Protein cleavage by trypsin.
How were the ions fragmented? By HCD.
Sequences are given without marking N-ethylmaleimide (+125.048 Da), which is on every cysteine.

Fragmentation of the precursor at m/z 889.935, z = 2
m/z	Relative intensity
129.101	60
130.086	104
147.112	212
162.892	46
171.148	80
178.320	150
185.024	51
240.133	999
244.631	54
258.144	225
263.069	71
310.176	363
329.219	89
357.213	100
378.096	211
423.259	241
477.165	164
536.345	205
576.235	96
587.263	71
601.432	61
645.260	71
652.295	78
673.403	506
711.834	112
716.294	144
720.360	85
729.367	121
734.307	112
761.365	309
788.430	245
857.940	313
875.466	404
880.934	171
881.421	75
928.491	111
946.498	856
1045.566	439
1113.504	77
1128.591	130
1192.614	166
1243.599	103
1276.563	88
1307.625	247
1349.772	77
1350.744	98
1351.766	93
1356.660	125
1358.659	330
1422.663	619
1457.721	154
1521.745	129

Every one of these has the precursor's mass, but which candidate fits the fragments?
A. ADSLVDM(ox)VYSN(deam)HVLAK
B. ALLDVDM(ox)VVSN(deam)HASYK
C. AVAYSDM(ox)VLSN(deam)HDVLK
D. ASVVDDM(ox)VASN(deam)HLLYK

Option D: ASVVDDM(ox)VASN(deam)HLLYK. Matched ions (b and y): 1 for A, 2 for B, 1 for C and 19 for D.

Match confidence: 99%
Ion assignments: [(129.101, "y1-H2O"), (130.086, "y1-NH3"), (147.112, "y1"), (240.133, "b3-H2O"), (258.144, "b3"), (263.069, "int. DM(ox)"), (310.176, "y2"), (329.219, "a4"), (357.213, "b4"), (378.096, "int. DDM(ox)"), (423.259, "y3"), (477.165, "int. VDDM(ox)"), (536.345, "y4"), (587.263, "b6"), (673.403, "y5"), (711.834, "y12^2+"), (716.294, "b7-H2O"), (729.367, "y13-CH4SO^2+"), (734.307, "b7"), (761.365, "y13^2+"), (788.430, "y6"), (857.940, "p-CH4SO^2+"), (875.466, "y7"), (880.934, "p-H2O^2+"), (881.421, "p-NH3^2+"), (928.491, "y8-H2O"), (946.498, "y8"), (1045.566, "y9"), (1192.614, "y10"), (1307.625, "y11"), (1358.659, "y12-CH4SO"), (1422.663, "y12"), (1457.721, "y13-CH4SO"), (1521.745, "y13")]